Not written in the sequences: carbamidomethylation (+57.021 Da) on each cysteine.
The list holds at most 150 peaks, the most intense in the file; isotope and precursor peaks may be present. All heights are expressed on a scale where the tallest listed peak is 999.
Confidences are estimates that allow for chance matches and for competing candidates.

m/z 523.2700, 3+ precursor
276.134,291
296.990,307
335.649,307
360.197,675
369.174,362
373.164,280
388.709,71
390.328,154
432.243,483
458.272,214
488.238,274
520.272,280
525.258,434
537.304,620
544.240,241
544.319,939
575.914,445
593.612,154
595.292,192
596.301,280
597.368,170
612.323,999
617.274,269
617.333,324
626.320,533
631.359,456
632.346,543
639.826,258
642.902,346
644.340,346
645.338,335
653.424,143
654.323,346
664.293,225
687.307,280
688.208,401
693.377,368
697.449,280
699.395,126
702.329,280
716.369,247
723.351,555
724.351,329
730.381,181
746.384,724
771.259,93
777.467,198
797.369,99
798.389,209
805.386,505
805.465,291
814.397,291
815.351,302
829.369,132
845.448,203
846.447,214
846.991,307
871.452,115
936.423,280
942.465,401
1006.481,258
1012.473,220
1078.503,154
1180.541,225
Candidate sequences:
  KM(ox)TFAQVDSIAQGR [99%]
Elemental formula: C66H110N20O22S; Monoisotopic mass: 1566.7824 Da; Mass error: +3.7 ppm; Bond coverage: 8 of 13; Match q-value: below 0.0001; Precursor neutral mass: 1566.788 Da; Order not fixed by the main ion series: K1-M2, F4-A5, I10-A11, Q12-R14
Annotated peaks: b(2) (276.13); y(3) (360.20); y(5) (544.32); b(5) (595.29); y(11)^2 (596.30); y(6) (631.36); b(6) (723.35); b(6) isotope (724.35); y(7) (746.38); b(7)-NH3 (805.39); y(8) (845.45); y(8) isotope (846.45); b(9)-H2O (1006.48)

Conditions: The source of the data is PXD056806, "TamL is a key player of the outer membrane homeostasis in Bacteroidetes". Organism(s): Flavobacterium johnsoniae. Sample conditions: medium: CYE medium. The protein sample was treated with trypsin for digestion. Mass spectrometer: timsTOF Pro.